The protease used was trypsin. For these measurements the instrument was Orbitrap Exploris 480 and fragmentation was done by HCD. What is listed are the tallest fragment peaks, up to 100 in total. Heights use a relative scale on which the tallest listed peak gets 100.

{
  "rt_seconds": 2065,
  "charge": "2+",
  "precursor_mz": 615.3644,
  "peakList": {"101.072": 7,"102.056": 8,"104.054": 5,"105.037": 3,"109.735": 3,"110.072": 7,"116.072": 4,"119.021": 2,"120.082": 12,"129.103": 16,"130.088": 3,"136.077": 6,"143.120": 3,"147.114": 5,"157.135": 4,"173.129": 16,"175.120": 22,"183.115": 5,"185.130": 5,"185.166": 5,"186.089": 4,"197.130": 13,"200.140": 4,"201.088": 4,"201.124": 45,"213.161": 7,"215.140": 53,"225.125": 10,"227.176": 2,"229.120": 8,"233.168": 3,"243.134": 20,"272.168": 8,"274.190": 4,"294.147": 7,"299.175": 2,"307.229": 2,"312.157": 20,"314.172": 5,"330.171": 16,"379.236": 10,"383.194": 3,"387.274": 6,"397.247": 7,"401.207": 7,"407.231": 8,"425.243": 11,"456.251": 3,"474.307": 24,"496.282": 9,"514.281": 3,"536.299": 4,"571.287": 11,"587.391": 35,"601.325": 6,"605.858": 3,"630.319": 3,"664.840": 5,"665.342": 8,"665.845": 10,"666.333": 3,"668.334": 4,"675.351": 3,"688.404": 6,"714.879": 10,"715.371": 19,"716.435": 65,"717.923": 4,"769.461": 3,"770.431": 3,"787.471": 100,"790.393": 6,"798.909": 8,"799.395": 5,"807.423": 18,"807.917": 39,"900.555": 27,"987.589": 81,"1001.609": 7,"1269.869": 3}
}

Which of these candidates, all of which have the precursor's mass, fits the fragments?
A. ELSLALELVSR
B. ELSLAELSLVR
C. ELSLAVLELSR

B, namely ELSLAELSLVR. Number of matched b and y ions: 9 for A, 11 for B and 8 for C.

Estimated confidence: 99%
Fragment assignments: 787.471 (y(7)), 987.589 (y(9)), 716.435 (y(6)), 215.140 (a(2)), 201.124 (internal-LS), 587.391 (y(5)), 900.555 (y(8)), 474.307 (y(4)), 175.120 (y(1)), 312.157 (b(3)-H2O), 243.134 (b(2)), 330.171 (b(3)), 173.129 (internal-LS-CO), 425.243 (b(4)-H2O), 225.125 (b(2)-H2O), 496.282 (b(5)-H2O), 102.056 (a(1)), 401.207 (internal-SLAE), 213.161 (internal-LV), 387.274 (y(3)), 185.166 (internal-LV-CO), 314.172 (internal-LAE), 183.115 (internal-LS-H2O), 185.130 (internal-LA), 201.088 (internal-AE), 157.135 (internal-LA-CO), 274.190 (y(2)), 769.461 (y(7)-H2O)